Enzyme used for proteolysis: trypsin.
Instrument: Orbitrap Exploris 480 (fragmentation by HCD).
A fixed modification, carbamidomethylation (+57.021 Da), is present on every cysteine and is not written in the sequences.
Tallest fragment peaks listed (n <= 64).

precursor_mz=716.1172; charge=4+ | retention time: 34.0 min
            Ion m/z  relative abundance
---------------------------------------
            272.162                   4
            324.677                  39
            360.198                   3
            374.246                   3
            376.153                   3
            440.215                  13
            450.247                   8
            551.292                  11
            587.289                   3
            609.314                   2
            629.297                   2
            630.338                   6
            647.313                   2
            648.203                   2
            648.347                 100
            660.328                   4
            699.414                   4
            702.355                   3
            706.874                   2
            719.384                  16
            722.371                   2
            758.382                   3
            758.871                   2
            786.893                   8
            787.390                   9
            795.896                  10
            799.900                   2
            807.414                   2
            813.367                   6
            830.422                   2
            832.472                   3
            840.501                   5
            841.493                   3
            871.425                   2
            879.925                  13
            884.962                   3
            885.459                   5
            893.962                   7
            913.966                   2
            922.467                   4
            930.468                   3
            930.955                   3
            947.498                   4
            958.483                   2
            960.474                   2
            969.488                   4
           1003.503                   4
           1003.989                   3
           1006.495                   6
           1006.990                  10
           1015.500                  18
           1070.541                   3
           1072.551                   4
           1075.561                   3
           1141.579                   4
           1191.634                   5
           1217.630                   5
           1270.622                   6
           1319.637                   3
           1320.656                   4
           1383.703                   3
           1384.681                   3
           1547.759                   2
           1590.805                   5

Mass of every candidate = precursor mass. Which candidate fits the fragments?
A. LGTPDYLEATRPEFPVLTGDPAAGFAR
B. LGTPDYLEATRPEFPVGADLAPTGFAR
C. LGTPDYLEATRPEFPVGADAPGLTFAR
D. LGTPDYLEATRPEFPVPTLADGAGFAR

The peptide is LGTPDYLEATRPEFPVGADLAPTGFAR (B). In terms of matched b and y ions, the counts are 12 for A, 20 for B, 15 for C and 12 for D.

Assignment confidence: almost certain, 99%
Ion assignments:
ion	m/z
y6	648.347
y6^2	324.677
b19^2	1015.500
y7	719.384
PVGAD internal	440.215
y5	551.292
b14^2	795.896
b19-NH3^2	1006.990
b14-NH3^2	787.390
y4	450.247
b14-H2O^2	786.893
b16^2	893.962
y6-H2O	630.338
b19-H2O^2	1006.495
b11	1217.630
b14	1590.805
b16-H2O^2+i	885.459
y9	947.498
b3	272.162
b17^2	922.467
y7^2	360.198
b16-H2O^2	884.962
y11	1075.561
y8	832.472
PDY internal	376.153
y9-NH3	930.468
y7-NH3	702.355
b17-NH3^2	913.966
b9	960.474
b6	647.313
b13^2	722.371
b8-H2O	871.425
b6-H2O	629.297
b11^2	609.314